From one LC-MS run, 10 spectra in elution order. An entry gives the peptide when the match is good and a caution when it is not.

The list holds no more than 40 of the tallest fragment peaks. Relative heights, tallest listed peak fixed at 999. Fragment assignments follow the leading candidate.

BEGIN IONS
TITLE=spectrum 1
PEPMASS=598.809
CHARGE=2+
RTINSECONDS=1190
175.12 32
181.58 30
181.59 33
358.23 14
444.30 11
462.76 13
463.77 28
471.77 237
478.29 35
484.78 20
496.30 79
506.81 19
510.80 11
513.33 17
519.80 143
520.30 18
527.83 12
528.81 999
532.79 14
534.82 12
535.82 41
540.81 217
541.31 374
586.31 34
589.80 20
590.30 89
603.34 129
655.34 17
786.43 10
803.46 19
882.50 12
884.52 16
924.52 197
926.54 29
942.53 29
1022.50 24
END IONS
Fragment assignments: 175.12 is y1, 358.23 is b1, 444.30 is y3, 462.76 is b6-H3PO4++, 513.33 is y4-H3PO4, 586.31 is b3, 589.80 is precursor-H2O++, 590.30 is precursor-NH3++, 655.34 is b4-H3PO4, 924.52 is b6-H3PO4, 1022.50 is b6
Putative peptide: [TMT6plex]-QNNS[Phospho]IRR - 95%

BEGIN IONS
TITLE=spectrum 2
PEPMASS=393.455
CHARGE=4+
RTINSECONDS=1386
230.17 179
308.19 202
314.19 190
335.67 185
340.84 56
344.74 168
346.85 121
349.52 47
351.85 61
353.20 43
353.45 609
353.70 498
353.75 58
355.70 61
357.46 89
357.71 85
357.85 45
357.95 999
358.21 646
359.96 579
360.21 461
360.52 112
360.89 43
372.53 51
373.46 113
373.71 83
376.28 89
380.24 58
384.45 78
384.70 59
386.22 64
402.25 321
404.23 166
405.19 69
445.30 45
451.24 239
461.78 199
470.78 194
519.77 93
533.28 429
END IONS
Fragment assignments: 230.17 is tag ion, 335.67 is b4++, 346.85 is y6+++, 376.28 is y1, 386.22 is b2-H2O, 402.25 is y5-H3PO4++, 404.23 is b2, 445.30 is y2-H3PO4, 451.24 is y5++, 470.78 is y6-H3PO4++, 519.77 is y6++, 533.28 is b3
Putative peptide: [TMT6plex]-SSEHTRTS[Phospho]K[TMT6plex] - 85%; or [TMT6plex]-SSEHTRT[Phospho]SK[TMT6plex] - 10%
The fragments leave the site open.

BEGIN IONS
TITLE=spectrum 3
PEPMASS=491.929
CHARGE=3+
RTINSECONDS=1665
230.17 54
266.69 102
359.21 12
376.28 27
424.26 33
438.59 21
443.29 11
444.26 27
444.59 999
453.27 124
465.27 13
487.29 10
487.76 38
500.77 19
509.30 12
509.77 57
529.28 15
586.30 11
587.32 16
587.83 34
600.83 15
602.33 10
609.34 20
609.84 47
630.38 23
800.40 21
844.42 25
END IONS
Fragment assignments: 230.17 is tag ion, 266.69 is y2++, 359.21 is b1, 376.28 is y1, 424.26 is y5++, 500.77 is b7-H3PO4++, 509.30 is y7-H3PO4++, 529.28 is b3-H3PO4, 630.38 is y3-NH3, 844.42 is b6-H3PO4
Putative peptide: [TMT6plex]-ETS[Phospho]TVDRK[TMT6plex] - 60%; or [TMT6plex]-ET[Phospho]STVDRK[TMT6plex] - 25%
The fragments leave the site open.

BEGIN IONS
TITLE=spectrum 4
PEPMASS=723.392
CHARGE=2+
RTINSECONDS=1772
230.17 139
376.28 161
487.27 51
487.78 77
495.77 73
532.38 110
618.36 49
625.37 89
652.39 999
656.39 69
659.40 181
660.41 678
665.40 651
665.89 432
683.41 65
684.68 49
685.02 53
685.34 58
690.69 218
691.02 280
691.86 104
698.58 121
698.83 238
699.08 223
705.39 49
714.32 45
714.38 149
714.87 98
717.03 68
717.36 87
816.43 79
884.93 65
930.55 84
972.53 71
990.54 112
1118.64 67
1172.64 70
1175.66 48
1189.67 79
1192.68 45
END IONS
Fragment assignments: 230.17 is tag ion, 376.28 is y1, 487.27 is b3-H2O, 532.38 is y2, 618.36 is b4, 714.38 is precursor-H2O++, 714.87 is precursor-NH3++, 816.43 is b6-H3PO4, 930.55 is y6-H3PO4, 972.53 is b7-H3PO4
Putative peptide: [TMT6plex]-STSIS[Phospho]ERK[TMT6plex] - 80%

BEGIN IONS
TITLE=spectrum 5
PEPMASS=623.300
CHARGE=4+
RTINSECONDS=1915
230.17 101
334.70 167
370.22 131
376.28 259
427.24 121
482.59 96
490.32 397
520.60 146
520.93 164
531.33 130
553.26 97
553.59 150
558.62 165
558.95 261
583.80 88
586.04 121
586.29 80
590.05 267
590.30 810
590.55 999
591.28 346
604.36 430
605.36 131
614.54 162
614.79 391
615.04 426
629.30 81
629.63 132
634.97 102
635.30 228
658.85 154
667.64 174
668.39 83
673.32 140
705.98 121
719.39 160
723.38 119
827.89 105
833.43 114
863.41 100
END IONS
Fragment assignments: 230.17 is tag ion, 334.70 is b4++, 370.22 is b5++, 376.28 is y1, 427.24 is b6++, 490.32 is y2, 531.33 is b3, 553.26 is b12+++, 604.36 is y3, 658.85 is b10-H3PO4++, 667.64 is b15+++, 668.39 is b4, 719.39 is y4, 723.38 is b11-H3PO4++, 833.43 is y5
Putative peptide: [TMT6plex]-SLTHANS[Phospho]RTHENNDNNK[TMT6plex] - 50%; or [TMT6plex]-SLTHANSRT[Phospho]HENNDNNK[TMT6plex] - 45%
The fragments leave the site open.

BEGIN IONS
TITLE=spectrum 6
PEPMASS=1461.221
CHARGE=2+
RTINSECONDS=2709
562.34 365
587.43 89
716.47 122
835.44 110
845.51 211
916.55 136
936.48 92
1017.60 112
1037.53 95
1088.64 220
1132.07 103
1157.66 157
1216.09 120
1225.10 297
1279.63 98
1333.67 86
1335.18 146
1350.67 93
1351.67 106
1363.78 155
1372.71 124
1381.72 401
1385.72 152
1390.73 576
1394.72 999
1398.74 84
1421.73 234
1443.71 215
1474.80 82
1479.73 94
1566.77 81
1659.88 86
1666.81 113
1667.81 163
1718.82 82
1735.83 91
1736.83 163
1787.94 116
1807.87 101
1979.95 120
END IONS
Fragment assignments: 562.34 is y3, 587.43 is b1, 716.47 is b2, 835.44 is y6, 845.51 is b3, 916.55 is b4, 936.48 is y7, 1017.60 is b5, 1037.53 is y8, 1088.64 is b6, 1157.66 is b7-H3PO4, 1279.63 is y10, 1350.67 is y11, 1351.67 is y11 13C, 1443.71 is b9, 1666.81 is y15, 1667.81 is y15 13C, 1735.83 is y16-H3PO4, 1736.83 is y16-H3PO4 13C
Putative peptide: [TMT6plex]-K[TMT6plex]EEATAS[Phospho]TSGAANQTTGTDADK[TMT6plex] - 95%

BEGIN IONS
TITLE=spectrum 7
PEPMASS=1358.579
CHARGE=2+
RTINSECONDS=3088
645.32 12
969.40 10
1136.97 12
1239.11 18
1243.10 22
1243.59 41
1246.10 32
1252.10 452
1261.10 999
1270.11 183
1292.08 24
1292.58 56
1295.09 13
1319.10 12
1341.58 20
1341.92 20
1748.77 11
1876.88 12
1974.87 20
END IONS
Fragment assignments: 645.32 is b4-H3PO4, 969.40 is b6
Putative peptide: [TMT6plex]-VS[Phospho]SC[Carbamidomethyl]PEYQNS[Phospho]NEQYHQK[TMT6plex] - 25%; or [TMT6plex]-VSS[Phospho]C[Carbamidomethyl]PEYQNS[Phospho]NEQYHQK[TMT6plex] - 25%
The fragments leave the site open.

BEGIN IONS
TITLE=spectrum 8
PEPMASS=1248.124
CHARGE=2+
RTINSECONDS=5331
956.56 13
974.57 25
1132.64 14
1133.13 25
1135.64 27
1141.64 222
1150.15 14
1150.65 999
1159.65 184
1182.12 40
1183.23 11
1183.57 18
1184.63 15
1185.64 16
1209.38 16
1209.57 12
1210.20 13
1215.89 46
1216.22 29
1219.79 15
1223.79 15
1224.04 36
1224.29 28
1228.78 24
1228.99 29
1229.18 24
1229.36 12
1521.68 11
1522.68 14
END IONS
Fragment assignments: 956.56 is y6-H2O, 974.57 is y6, 1521.68 is b9, 1522.68 is b9 13C
Putative peptide: [TMT6plex]-INGS[Phospho]SS[Phospho]NK[TMT6plex]DELIENK[TMT6plex] - 20%; or [TMT6plex]-INGSS[Phospho]S[Phospho]NK[TMT6plex]DELIENK[TMT6plex] - 20%; or [TMT6plex]-INGS[Phospho]S[Phospho]SNK[TMT6plex]DELIENK[TMT6plex] - 20%
The fragments leave the site open.

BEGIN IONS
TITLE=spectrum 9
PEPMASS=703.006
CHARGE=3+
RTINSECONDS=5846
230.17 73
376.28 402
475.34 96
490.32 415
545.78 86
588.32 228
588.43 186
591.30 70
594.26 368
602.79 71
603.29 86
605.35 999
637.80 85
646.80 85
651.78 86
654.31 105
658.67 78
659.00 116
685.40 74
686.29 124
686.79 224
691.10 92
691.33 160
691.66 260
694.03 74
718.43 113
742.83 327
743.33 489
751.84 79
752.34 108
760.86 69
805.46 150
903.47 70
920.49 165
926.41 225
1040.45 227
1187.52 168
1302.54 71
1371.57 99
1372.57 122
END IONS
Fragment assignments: 230.17 is tag ion, 376.28 is y1, 490.32 is y2, 588.32 is y3-NH3, 591.30 is y8++, 605.35 is y3, 718.43 is y4, 805.46 is y5, 903.47 is y6-NH3, 920.49 is y6, 926.41 is b6, 1040.45 is b7, 1187.52 is b8, 1302.54 is b9, 1371.57 is b10-H2O, 1372.57 is b10-H2O 13C
Putative peptide: [TMT6plex]-LSES[Phospho]AENFDSLDNK[TMT6plex] - 70%; or [TMT6plex]-LS[Phospho]ESAENFDSLDNK[TMT6plex] - 25%
The fragments leave the site open.

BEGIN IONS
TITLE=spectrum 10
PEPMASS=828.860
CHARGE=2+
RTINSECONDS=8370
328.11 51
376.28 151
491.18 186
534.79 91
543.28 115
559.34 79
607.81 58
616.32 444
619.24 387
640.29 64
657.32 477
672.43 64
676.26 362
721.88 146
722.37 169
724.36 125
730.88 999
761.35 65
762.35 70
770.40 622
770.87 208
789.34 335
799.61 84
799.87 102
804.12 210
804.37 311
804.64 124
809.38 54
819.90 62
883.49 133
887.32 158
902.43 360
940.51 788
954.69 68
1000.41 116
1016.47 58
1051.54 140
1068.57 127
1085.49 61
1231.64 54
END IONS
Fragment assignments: 328.11 is b3-H3PO4, 376.28 is y1, 491.18 is b4-H3PO4, 534.79 is y7++, 543.28 is y2, 559.34 is y3-H3PO4, 607.81 is y8-NH3++, 616.32 is y8++, 619.24 is b5-H3PO4, 640.29 is y3-NH3, 657.32 is y3, 672.43 is y4-H3PO4, 676.26 is b6-H3PO4, 724.36 is y10++, 770.40 is y4, 789.34 is b7-H3PO4, 883.49 is y5, 887.32 is b7, 902.43 is b8-H3PO4, 940.51 is y6, 1000.41 is b8, 1016.47 is b9-H3PO4, 1051.54 is y7-NH3, 1068.57 is y7, 1231.64 is y8
Putative peptide: [Acetyl]-S[Phospho]SEYQGLLNS[Phospho]K[TMT6plex] - 65%; or [Acetyl]-SS[Phospho]EYQGLLNS[Phospho]K[TMT6plex] - 30%
The fragments leave the site open.

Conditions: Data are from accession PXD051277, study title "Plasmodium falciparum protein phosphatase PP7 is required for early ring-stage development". Taxon: Plasmodium falciparum 3D7. Experimental condition: strain: 3D7 DiCre PP7-HA:loxP; material: schizonts (saponin-lysed parasite pellet); medium: RPMI 1640 with Albumax II in human erythrocytes; extract: SMOAC phosphopeptide enrichment, basic reversed-phase fractionation; tmt channels: vehicle (DMSO) vs rapamycin-induced PP7 disruption, 5 each; fraction: fraction 4. Protease used: trypsin. Fragment spectra were generated by CID and measured on Orbitrap Eclipse.